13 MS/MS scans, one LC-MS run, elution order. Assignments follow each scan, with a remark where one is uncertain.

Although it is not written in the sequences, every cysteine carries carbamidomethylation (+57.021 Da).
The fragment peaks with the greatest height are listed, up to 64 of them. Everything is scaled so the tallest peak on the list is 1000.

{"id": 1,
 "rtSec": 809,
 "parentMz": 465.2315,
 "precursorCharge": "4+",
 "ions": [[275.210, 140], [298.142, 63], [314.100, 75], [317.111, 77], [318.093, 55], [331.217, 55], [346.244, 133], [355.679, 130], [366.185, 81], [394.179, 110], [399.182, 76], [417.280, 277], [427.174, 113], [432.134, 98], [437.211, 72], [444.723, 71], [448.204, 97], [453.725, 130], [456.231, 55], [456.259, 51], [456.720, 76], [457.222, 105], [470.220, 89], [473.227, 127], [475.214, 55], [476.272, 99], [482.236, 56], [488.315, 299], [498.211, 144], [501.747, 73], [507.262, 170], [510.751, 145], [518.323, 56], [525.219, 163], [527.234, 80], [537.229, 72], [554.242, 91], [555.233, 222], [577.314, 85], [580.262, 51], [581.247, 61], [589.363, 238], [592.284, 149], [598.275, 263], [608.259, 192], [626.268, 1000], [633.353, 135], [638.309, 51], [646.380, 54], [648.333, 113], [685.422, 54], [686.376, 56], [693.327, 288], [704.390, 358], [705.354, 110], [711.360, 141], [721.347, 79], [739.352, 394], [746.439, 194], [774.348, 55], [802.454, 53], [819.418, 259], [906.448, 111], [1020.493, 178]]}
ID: TMGHAGAIVGGSDDTAAAKK
Match probability: 0.99
Alternatives: n/a
Marked peaks: {"275.210": "y2", "318.093": "SDD internal", "346.244": "y3", "399.182": "a4", "417.280": "y4", "427.174": "b4", "444.723": "y9-18^2", "453.725": "y9^2", "482.236": "y10^2", "488.315": "y5", "498.211": "b5", "501.747": "y11-18^2", "510.751": "y11^2", "527.234": "a6", "555.233": "b6", "589.363": "y6", "598.275": "a7", "608.259": "b7-18", "626.268": "b7", "686.376": "y7-18", "704.390": "y7", "711.360": "a8", "721.347": "b8-18", "739.352": "b8", "819.418": "y8", "906.448": "y9", "1020.493": "y11"}

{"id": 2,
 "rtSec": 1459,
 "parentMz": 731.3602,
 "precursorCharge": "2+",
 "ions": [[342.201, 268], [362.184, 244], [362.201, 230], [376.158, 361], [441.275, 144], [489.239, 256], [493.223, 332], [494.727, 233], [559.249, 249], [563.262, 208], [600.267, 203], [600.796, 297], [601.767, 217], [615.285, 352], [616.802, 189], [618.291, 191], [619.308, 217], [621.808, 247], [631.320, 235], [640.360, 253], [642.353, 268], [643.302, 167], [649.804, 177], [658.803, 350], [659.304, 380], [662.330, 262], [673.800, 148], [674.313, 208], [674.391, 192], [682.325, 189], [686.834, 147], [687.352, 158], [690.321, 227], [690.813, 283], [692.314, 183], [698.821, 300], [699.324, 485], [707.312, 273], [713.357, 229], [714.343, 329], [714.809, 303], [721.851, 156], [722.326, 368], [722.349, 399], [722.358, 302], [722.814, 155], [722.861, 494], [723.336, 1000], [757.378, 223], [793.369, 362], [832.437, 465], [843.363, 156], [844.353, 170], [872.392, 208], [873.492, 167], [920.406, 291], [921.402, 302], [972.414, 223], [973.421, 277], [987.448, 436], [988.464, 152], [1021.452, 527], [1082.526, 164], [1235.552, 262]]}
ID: IIDVTGDEPVEM[+15.9949]K
Match probability: 0.90
Alternatives: n/a
Marked peaks: {"342.201": "b3", "441.275": "b4", "619.308": "y5", "722.358": "prec-18^2", "722.861": "prec-17^2", "920.406": "y8", "921.402": "y8+i", "1021.452": "y9", "1235.552": "y11"}

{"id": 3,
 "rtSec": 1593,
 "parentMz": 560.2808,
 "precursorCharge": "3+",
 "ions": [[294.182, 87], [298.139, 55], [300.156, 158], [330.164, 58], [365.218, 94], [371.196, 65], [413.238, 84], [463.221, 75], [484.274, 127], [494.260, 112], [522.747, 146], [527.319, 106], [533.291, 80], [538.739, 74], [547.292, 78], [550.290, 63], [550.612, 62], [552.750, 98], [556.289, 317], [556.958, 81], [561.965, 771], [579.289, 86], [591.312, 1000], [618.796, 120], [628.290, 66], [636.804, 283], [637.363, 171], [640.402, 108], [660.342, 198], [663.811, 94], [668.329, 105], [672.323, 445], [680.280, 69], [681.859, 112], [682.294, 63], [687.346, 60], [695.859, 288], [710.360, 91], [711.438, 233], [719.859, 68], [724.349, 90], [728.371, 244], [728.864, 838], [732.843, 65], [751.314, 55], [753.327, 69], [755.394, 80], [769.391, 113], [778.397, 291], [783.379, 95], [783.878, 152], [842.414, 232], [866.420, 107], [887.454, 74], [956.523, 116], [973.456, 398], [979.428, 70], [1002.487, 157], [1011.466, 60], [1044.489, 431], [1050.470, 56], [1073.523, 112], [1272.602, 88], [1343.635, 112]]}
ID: ITEVYADSYFNTKK
Match probability: 0.90
Alternatives: n/a
Marked peaks: {"618.796": "y10^2", "637.363": "y5", "668.329": "y11^2", "732.843": "y12^2", "783.379": "y13^2", "783.878": "y13^2+i", "887.454": "y7", "1002.487": "y8", "1073.523": "y9"}

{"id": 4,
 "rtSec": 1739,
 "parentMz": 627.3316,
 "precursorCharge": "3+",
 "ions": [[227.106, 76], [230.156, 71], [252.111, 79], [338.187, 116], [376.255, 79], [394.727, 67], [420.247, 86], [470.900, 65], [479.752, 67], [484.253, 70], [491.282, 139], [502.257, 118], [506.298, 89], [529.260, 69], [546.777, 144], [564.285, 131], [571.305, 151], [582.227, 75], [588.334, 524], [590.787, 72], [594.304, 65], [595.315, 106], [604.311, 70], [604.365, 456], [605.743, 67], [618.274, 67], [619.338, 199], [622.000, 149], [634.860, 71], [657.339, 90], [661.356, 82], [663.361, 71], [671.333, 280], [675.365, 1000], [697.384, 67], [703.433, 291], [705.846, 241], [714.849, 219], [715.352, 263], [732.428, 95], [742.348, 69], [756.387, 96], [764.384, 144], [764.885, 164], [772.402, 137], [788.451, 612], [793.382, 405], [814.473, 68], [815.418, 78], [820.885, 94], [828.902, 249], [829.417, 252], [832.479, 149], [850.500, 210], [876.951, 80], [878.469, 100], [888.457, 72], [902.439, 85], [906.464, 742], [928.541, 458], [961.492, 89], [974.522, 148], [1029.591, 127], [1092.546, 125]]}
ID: KTGNTFSGLWISPDTKK
Match probability: 0.99
Alternatives: n/a
Marked peaks: {"338.187": "y6^2", "376.255": "y3", "394.727": "y7^2", "484.253": "b5-18", "491.282": "y4", "502.257": "b5", "546.777": "b10^2", "571.305": "y5-17", "588.334": "y5", "675.365": "y6", "788.451": "y7", "793.382": "b8", "878.469": "a9", "888.457": "b9-18", "906.464": "b9", "974.522": "y8", "1092.546": "b10"}

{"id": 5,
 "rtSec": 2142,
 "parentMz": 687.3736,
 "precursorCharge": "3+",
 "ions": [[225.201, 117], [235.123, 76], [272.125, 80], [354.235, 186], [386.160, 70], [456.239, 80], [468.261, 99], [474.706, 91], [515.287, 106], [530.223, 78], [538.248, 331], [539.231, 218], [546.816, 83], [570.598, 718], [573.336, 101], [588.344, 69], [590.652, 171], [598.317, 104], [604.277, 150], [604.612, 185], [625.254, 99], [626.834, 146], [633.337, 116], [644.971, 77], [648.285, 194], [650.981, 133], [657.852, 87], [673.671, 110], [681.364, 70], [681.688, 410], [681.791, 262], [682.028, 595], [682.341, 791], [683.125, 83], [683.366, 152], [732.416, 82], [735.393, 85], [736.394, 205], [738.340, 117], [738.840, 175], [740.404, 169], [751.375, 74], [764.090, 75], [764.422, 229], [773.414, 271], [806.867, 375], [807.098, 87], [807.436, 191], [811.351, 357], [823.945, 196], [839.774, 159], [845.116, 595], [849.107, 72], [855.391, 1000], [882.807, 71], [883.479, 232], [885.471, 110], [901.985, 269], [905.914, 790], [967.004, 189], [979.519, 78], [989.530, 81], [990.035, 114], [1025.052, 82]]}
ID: KEGVTPQEVIDKYDGIIR
Match probability: 0.90
Alternatives: n/a
Marked peaks: {"515.287": "b5", "546.816": "y9^2", "573.336": "y5", "681.364": "prec-18^3", "681.688": "prec-17^3", "682.028": "prec-17^3+i", "735.393": "b13-18^2", "736.394": "y6", "740.404": "b7", "764.422": "y13-18^2", "773.414": "y13^2", "823.945": "y14^2", "901.985": "y16^2", "979.519": "y8"}

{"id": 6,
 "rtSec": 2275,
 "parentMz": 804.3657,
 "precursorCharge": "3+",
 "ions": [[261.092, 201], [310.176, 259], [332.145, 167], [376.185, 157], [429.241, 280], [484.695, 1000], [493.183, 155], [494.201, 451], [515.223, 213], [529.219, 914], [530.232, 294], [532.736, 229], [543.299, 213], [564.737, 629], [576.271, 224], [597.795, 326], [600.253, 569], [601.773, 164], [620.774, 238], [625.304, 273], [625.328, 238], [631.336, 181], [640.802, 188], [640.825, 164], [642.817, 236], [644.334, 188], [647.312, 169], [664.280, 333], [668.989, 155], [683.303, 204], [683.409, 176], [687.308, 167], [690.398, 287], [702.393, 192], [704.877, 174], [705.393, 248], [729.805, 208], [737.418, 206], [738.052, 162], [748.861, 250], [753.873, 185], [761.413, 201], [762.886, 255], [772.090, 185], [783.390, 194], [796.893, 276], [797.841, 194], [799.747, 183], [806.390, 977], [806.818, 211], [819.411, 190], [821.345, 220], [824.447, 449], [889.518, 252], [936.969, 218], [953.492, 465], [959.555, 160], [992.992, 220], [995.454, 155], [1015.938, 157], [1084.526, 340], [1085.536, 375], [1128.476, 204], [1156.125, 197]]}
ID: KYAEEMSM[+15.9949]AAAQMESLNSLYK
Match probability: 0.75
Alternatives: KYAEEM[+15.9949]SMAAAQMESLNSLYK (prob. 0.15)
Too few site-determining ions to place the modification firmly.
Marked peaks for the leading candidate: {"310.176": "y2", "484.695": "b8-18^2", "529.219": "b9^2", "564.737": "b10^2", "597.795": "y10-18^2", "600.253": "b11^2", "664.280": "b12^2", "729.805": "b13^2", "737.418": "y6", "821.345": "b7-18", "824.447": "y7", "953.492": "y8", "1015.938": "y18-18^2", "1084.526": "y9", "1085.536": "y9+i", "1128.476": "b10"}

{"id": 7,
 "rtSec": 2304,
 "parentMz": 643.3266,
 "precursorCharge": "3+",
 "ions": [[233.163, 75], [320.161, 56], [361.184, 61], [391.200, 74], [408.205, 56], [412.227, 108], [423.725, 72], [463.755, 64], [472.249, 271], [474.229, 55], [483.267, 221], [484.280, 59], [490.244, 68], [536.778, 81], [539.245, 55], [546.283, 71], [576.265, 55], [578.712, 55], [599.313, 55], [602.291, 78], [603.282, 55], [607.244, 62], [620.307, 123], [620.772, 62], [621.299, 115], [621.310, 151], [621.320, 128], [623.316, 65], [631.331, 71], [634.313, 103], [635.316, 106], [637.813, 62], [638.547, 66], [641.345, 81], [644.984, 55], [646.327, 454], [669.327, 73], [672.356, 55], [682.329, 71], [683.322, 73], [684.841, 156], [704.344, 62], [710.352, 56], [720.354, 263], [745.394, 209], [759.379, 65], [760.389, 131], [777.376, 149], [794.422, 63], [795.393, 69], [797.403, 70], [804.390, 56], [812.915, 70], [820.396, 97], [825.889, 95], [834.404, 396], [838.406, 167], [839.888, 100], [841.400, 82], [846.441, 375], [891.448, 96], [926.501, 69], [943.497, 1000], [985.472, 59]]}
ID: FGVSQTFAFPTVYAHQK
Match probability: 0.99
Alternatives: n/a
Marked peaks: {"320.161": "TFA internal", "391.200": "b4", "412.227": "y3", "423.725": "y7^2", "472.249": "y8^2", "483.267": "y4", "536.778": "y9-18^2", "602.291": "b6-18", "603.282": "b6-17", "620.307": "b6", "646.327": "y5", "745.394": "y6", "760.389": "y13-18^2", "804.390": "y14-17^2", "812.915": "y14^2", "820.396": "b8-18", "838.406": "b8", "846.441": "y7", "943.497": "y8", "985.472": "b9"}

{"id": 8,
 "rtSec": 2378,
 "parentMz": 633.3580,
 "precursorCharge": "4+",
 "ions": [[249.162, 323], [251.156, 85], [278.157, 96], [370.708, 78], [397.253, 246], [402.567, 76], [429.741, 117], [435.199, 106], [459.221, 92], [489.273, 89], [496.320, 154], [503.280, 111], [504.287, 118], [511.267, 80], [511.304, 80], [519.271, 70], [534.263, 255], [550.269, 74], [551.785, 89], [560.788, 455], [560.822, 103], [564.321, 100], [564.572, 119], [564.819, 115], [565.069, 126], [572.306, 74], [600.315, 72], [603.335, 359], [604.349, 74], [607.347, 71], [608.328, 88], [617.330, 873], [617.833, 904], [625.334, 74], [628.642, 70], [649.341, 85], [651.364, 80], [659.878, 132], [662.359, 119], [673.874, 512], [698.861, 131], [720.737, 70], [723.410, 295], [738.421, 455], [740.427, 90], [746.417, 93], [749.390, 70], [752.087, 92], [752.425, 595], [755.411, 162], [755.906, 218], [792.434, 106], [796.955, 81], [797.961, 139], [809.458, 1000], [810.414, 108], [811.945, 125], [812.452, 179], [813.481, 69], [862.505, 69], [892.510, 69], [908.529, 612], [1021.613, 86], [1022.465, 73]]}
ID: YIPEHAVKPVFDLIVANQVHLK
Match probability: 0.90
Alternatives: n/a
Marked peaks: {"249.162": "a2", "397.253": "y3", "435.199": "PEHA internal", "459.221": "PVFD internal", "496.320": "y4", "511.304": "y9^2", "534.263": "PEHAV internal", "564.321": "y20^4", "564.572": "y20^4+i", "564.819": "y20^4+2i", "565.069": "y20^4+3i", "572.306": "PVFDL internal", "607.347": "y5-17", "662.359": "PEHAVK internal", "698.861": "b12^2", "738.421": "y6", "752.087": "y20^3", "755.411": "b13^2", "755.906": "b13^2+i", "792.434": "y7-17", "796.955": "y14^2", "809.458": "y7", "810.414": "b7", "811.945": "b14^2", "812.452": "b14^2+i", "908.529": "y8", "1021.613": "y9"}

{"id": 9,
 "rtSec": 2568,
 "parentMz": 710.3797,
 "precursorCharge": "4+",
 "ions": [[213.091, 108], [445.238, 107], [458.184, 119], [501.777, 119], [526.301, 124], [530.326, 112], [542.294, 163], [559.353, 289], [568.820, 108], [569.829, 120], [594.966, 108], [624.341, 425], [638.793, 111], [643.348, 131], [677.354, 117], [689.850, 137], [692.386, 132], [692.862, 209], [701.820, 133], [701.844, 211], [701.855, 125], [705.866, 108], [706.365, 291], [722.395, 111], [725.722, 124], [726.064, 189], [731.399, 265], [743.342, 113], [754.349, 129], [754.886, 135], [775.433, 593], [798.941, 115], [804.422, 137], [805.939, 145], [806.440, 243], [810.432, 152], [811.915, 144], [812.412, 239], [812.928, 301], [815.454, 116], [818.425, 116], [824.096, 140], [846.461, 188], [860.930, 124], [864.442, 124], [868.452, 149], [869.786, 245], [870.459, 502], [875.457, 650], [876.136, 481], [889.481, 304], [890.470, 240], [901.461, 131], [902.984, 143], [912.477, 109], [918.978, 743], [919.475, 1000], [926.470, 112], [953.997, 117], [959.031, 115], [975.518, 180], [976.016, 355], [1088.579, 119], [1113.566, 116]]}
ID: TIGVDKLENILHQYPDINSEWLLK
Match probability: 0.90
Alternatives: n/a
Marked peaks: {"445.238": "y7^2", "501.777": "y8^2", "542.294": "b14^3", "559.353": "y4", "705.866": "prec-18^4", "722.395": "b13-18^2", "731.399": "b13^2", "775.433": "y6", "804.422": "b14-17^2", "812.928": "b14^2", "875.457": "y22^3", "889.481": "y7", "918.978": "b16^2", "919.475": "b16^2+i", "926.470": "y15-17^2", "975.518": "b17^2", "976.016": "b17^2+i"}

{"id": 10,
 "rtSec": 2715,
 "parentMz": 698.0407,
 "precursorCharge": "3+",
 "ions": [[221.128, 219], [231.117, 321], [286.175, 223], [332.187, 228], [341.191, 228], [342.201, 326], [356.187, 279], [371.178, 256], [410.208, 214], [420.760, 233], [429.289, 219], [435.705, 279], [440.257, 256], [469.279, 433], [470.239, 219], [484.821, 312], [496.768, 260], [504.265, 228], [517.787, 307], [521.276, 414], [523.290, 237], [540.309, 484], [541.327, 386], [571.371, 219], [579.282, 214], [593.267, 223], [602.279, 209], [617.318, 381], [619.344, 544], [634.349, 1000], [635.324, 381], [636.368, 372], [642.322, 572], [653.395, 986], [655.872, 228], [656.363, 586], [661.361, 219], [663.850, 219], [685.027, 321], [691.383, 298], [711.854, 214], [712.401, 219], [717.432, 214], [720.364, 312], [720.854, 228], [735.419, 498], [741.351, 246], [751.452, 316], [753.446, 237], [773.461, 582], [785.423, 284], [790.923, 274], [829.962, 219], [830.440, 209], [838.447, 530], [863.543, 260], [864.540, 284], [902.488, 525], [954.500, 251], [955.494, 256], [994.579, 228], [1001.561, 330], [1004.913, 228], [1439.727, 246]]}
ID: ALINQLPLEFDGFIQM[+15.9949]VK
Match probability: 0.90
Alternatives: n/a
Marked peaks: {"469.279": "LINQ internal", "521.276": "y4", "523.290": "b5-17", "540.309": "b5", "602.279": "PLEFD internal", "634.349": "y5", "636.368": "b6-17", "653.395": "b6", "711.854": "y12-17^2", "717.432": "y6-64", "720.364": "y12^2", "838.447": "y7", "863.543": "b8", "864.540": "b8+i", "954.500": "y16^2", "1439.727": "y12"}

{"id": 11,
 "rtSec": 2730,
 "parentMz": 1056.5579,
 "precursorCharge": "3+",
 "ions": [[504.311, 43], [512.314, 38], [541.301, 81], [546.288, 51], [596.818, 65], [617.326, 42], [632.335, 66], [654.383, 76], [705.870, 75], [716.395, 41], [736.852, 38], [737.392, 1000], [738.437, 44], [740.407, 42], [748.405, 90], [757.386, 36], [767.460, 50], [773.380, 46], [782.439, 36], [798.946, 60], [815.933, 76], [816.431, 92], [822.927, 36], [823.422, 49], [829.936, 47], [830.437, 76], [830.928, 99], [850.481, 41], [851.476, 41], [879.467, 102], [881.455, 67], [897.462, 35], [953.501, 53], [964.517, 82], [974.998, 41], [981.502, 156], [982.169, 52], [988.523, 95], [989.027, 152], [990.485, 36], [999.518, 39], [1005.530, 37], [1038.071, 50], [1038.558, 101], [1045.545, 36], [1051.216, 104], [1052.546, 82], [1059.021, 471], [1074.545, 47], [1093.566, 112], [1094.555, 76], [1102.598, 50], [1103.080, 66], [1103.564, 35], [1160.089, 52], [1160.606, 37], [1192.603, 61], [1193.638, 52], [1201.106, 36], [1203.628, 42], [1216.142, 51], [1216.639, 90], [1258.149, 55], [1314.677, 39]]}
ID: LIAENLIQELDKDYVFAVENIPENHLK
Match probability: 0.90
Alternatives: n/a
Marked peaks: {"541.301": "b5", "596.818": "y10^2", "632.335": "y11^2", "654.383": "b6", "705.870": "y12^2", "737.392": "y6", "748.405": "b13^2", "767.460": "b7", "829.936": "b14^2", "830.437": "b14^2+i", "850.481": "y7", "879.467": "b15^2", "964.517": "y8", "988.523": "b17^2", "989.027": "b17^2+i", "1038.071": "b18^2", "1093.566": "y9", "1102.598": "b19^2", "1192.603": "y20-17^2", "1201.106": "y20^2", "1216.142": "b21^2", "1216.639": "b21^2+i"}

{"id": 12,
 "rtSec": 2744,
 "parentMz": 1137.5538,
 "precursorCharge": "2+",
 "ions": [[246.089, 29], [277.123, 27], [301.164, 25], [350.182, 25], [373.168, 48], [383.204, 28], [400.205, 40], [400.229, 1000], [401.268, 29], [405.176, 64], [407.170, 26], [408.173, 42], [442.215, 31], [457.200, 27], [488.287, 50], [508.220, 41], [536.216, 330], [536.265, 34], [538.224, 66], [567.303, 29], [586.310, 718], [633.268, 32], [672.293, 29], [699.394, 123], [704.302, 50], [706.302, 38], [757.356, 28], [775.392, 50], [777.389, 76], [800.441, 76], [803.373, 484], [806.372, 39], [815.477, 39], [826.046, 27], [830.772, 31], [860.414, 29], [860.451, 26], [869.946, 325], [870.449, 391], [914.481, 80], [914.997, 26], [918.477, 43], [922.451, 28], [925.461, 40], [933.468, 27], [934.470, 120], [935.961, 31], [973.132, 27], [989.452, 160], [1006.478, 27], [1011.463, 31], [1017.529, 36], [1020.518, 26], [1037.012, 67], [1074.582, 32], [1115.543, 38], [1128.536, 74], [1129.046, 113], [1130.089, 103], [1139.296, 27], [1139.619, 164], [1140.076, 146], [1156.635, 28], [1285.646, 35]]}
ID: AMGFEPAVWEELNTIWPQR
Match probability: 0.99
Alternatives: n/a
Marked peaks: {"383.204": "y3-17", "400.229": "y3", "407.170": "b4", "508.220": "a5", "536.216": "b5", "586.310": "y4", "633.268": "b6", "699.394": "y5", "704.302": "b7", "777.389": "y12-17^2", "800.441": "y6", "803.373": "b8", "869.946": "y14^2", "870.449": "y14^2+i", "914.481": "y7", "925.461": "y15-18^2", "934.470": "y15^2", "989.452": "b9", "1128.536": "prec-18^2", "1129.046": "prec-17^2", "1285.646": "y10"}

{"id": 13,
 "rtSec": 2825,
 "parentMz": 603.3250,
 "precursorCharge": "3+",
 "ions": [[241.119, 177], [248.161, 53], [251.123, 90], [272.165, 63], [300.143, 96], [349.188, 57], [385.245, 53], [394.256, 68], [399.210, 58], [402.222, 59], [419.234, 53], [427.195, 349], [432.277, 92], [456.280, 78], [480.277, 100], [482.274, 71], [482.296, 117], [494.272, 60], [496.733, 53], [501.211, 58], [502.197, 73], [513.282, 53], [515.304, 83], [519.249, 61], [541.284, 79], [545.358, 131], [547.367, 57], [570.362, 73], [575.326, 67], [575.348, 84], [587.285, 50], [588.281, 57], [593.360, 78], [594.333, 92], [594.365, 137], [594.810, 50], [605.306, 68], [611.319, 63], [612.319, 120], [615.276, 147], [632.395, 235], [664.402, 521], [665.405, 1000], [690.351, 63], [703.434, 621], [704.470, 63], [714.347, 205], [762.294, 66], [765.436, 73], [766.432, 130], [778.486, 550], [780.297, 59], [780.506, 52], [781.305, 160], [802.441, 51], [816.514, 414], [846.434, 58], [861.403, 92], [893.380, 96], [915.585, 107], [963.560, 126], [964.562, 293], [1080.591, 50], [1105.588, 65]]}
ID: MFPGMSEIVLASILATK
Match probability: 0.99
Alternatives: n/a
Marked peaks: {"248.161": "y2", "251.123": "a2", "385.245": "LASI internal", "432.277": "y4", "502.197": "PGMSE internal", "545.358": "y5", "570.362": "y11-18^2", "615.276": "PGMSEI internal", "632.395": "y6", "703.434": "y7", "762.294": "b7-18", "765.436": "y15^2", "780.297": "b7", "816.514": "y8", "893.380": "b8", "915.585": "y9"}

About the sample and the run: The sample originates from Flavobacterium sp. F52. Whole-cell proteomics of Flavobacterium strains grown on xyloglucan versus glucose as sole carbon source to identify the machinery for xyloglucan utilisation. Triplicate cultures were compared by label-free quantification, revealing an induced polysaccharide utilisation locus (XyGUL). Sample details: strain: DSM2064 (UW101); material: whole cells; medium: minimal A medium with glucose. Proteins were digested with trypsin. Source instrument: Orbitrap Fusion.